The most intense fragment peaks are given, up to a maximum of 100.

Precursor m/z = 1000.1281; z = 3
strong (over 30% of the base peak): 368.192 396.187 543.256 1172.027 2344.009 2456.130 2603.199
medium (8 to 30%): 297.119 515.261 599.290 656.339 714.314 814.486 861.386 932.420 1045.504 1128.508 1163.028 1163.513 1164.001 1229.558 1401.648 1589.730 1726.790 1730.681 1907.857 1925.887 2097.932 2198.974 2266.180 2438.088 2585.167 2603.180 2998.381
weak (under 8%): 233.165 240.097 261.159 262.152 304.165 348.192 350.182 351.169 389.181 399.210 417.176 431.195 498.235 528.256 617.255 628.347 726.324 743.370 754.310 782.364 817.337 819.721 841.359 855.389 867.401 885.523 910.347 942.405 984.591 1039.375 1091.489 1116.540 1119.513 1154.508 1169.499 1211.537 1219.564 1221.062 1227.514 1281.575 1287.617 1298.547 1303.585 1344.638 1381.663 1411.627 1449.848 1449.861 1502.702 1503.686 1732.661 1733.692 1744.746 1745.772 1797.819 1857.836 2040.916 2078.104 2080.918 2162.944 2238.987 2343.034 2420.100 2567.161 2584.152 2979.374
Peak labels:
| m/z | ion |
|---|---|
| 233.165 | internal FI-CO |
| 240.097 | b(2) |
| 261.159 | internal FI |
| 262.152 | y(2) |
| 297.119 | b(3) |
| 304.165 | internal GVF |
| 348.192 | internal FIS |
| 368.192 | a(4) |
| 396.187 | b(4) |
| 399.210 | y(3) |
| 431.195 | y(7)++ |
| 515.261 | a(5) |
| 528.256 | y(4) |
| 543.256 | b(5) |
| 599.290 | y(5) |
| 628.347 | a(6) |
| 656.339 | b(6) |
| 714.314 | y(6) |
| 743.370 | b(7) |
| 855.389 | y(17)-NH3++ |
| 861.386 | y(7) |
| 932.420 | y(8) |
| 1045.504 | y(9) |
| 1091.489 | y(22)-NH3++ |
| 1116.540 | y(10) |
| 1119.513 | y(23)-H2O++ |
| 1128.508 | y(23)++ |
| 1163.028 | y(24)-H2O++ |
| 1163.513 | y(24)-NH3++ |
| 1172.027 | y(24)++ |
| 1219.564 | y(25)-H2O++ |
| 1287.617 | y(12) |
| 1344.638 | y(13) |
| 1401.648 | y(14) |
| 1502.702 | y(15) |
| 1589.730 | y(16) |
| 1726.790 | y(17) |
| 1797.819 | y(18) |
| 1907.857 | y(19)-H2O |
| 1925.887 | y(19) |
| 2040.916 | y(20) |
| 2080.918 | y(21)-NH3 |
| 2097.932 | y(21) |
| 2198.974 | y(22) |
| 2238.987 | y(23)-NH3 |
| 2343.034 | y(24) |
| 2438.088 | y(25)-H2O |
| 2456.130 | y(25) |
| 2585.167 | y(26)-H2O |
| 2603.180 | y(26) |
| 2998.381 | parent |
Candidate: (-17.03)-QQGVFISGTGDQAHSTGGNGALAFDAEHSR
Chance of being right: 99%
PTMs: cyclisation to pyroglutamate on the N-terminus
Theoretical neutral mass: 2997.3601 Da
Share of listed intensity explained: 71%
Neutral mass: 2997.362 Da
Stretches of unproven order: Q1-Q2, N19-G20, S29-R30

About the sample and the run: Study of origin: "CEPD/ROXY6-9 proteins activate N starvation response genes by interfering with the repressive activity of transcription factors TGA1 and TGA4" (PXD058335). The sample under study is from Arabidopsis thaliana. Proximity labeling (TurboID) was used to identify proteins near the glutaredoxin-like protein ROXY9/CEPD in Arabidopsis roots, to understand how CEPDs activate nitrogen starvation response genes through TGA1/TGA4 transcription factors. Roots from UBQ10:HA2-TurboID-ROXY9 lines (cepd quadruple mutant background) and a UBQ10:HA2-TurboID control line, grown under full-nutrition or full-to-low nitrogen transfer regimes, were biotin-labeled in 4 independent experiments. The sample: strain: Col-0; material: root; treatment: biotin 150 µM, 1 h; extract: streptavidin pull-down of biotinylated proteins. Proteins were subjected to digestion with trypsin. Instrument of acquisition: Q Exactive HF. These are deconvoluted peaks, so an ion of higher charge, the precursor included, can appear at its 1+ m/z.